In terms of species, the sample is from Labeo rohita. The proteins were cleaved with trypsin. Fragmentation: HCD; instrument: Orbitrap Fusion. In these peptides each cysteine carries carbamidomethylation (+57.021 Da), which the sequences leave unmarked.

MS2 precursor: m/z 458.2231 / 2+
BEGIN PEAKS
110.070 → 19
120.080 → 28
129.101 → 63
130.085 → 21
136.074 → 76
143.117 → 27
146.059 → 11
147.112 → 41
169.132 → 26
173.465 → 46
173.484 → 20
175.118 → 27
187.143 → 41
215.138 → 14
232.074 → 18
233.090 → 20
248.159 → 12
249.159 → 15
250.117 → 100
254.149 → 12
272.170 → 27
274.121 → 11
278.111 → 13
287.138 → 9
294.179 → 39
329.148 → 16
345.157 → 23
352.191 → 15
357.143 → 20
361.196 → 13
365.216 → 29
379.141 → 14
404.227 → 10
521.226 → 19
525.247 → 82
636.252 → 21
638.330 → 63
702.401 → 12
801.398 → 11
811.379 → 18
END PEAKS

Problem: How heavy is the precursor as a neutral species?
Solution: 914.432 Da, where the mass equals 2 times (m/z − 1.00728).

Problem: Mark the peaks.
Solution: y1 = 147.112 | y2 = 294.179 | y3 = 365.216 | y4 = 525.247 | y5 = 638.330 | y6 = 801.398 | b2 = 278.111 | y1-H2O = 129.101 | y1-NH3 = 130.085 | a2 = 250.117 | int. CA = 232.074 | int. IC = 274.121 | int. ICA = 345.157 | int. CAF = 379.141 | imm. F = 120.080 | imm. Y = 136.074

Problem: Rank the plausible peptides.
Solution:
1. NYICAFK, probability 99%